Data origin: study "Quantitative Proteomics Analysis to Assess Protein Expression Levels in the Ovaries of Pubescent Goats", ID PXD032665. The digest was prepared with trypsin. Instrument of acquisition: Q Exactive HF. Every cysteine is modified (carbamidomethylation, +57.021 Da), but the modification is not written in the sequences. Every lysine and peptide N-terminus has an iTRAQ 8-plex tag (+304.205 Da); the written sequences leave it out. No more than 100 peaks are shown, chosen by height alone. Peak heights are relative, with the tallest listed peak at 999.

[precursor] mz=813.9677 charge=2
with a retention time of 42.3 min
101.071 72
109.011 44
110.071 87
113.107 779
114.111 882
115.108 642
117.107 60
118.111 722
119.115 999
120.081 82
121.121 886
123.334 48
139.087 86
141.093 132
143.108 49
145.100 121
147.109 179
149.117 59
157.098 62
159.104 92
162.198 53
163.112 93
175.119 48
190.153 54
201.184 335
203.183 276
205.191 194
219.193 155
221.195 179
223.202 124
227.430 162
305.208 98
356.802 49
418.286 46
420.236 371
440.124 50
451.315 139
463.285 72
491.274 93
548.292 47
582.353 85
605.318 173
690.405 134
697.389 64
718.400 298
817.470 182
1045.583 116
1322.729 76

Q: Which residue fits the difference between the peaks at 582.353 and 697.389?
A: The residue matching the gap of 115.036 is aspartate (D), residue mass 115.027.

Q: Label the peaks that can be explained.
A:
451.315: y1+ +K
582.353: y2+ +M
697.389: y3+ +D
420.236: b1+ +D
491.274: b2+ +A
548.292: b3+ +G
605.318: b4+ +G
718.400: b5+ +L
817.470: b6+ +V
1045.583: b8+ +ID
463.285: a2+
690.405: a5+
305.208: tag ion
113.107: tag reporter
114.111: tag reporter
115.108: tag reporter
117.107: tag reporter
118.111: tag reporter
119.115: tag reporter
121.121: tag reporter

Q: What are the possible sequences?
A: DAGGLVIDMK (secure, 99%)

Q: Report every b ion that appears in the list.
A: b1, b2, b3, b4, b5, b6 and b8.

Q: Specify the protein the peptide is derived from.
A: Nuclear pore complex protein Nup214 (A0A8C2NSA9), residues 133 to 142; number of other genes with the same peptide: 6.

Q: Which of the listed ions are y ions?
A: y1, y2 and y3.

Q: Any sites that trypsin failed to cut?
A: None were missed.